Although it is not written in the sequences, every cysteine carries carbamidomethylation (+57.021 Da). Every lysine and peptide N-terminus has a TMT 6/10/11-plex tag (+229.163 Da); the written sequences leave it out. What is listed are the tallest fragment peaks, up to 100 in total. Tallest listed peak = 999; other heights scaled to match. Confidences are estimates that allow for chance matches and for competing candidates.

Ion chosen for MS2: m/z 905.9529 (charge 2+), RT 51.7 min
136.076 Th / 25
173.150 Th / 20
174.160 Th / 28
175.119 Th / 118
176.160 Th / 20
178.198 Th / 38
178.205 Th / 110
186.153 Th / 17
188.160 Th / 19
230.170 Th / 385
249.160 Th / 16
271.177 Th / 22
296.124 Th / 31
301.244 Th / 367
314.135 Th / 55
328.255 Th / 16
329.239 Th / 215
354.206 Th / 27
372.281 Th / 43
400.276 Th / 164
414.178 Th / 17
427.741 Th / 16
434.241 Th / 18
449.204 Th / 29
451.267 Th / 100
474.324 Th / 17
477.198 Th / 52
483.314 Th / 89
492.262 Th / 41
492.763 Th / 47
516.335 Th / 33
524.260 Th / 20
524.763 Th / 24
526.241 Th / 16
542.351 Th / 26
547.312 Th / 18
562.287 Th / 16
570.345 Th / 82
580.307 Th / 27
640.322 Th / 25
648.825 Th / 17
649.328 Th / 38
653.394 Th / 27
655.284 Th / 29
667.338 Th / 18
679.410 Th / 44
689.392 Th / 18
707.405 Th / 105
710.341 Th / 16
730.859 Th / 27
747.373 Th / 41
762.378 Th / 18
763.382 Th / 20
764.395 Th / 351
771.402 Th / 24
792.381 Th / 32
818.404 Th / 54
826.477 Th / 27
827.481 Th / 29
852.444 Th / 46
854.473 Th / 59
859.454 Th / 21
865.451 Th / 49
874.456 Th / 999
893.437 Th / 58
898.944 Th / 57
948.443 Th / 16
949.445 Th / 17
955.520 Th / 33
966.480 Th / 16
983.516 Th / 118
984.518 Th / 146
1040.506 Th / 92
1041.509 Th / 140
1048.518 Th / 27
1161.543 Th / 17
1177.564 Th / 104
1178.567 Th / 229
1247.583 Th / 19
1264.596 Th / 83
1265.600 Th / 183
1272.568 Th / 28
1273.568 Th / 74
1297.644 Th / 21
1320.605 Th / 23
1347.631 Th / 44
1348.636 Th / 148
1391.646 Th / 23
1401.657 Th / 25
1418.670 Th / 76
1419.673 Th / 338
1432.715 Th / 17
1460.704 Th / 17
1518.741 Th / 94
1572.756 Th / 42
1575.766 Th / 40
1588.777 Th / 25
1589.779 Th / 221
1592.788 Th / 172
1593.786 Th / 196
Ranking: {"VAM[Oxidation]SHFEPSEYIR": "confident"}
PTMs: oxidation on M3
Monoisotopic mass: 1809.8923 Da
Precursor error: -0.6 ppm
Share of listed intensity explained: 43%
Bonds covered: 11 of 12
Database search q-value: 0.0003
From protein: Aconitate hydratase, mitochondrial (Aco2, Q99KI0)
Protein positions: 32-44
Ion assignments:
  136.076 immonium Y
  175.119 y1
  230.170 tag ion
  271.177 y2-NH3
  296.124 internal EPS-H2O
  301.244 a1
  314.135 internal EPS
  329.239 b1
  372.281 a2
  400.276 b2
  414.178 internal HFE
  434.241 y3-NH3
  451.267 y3
  477.198 internal PSEY
  483.314 b3-CH4SO
  524.260 b7 2+
  524.763 b7 2+ M+1
  547.312 b3
  570.345 b4-CH4SO
  580.307 y4
  649.328 y5-H2O
  667.338 y5
  707.405 b5-CH4SO
  747.373 y6-NH3
  764.395 y6
  771.402 b5
  854.473 b6-CH4SO
  893.437 y7
  983.516 b7-CH4SO
  984.518 b7-CH4SO M+1
  1040.506 y8
  1177.564 y9
  1264.596 y10
  1347.631 y11-CH4SO
  1418.670 y12-CH4SO

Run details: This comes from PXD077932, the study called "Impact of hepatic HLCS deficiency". The sample derives from Mus musculus. Experimental condition: run type: fraction series; material: liver; genotype: Hlcs floxed; time: 24 h fasted; tmt mix: eGFP-injected control and iCre-injected Hlcs liver knockout; fraction: 15. Cleaved with trypsin. The fragmentation method was HCD, and the measurements were made on Orbitrap Fusion Lumos.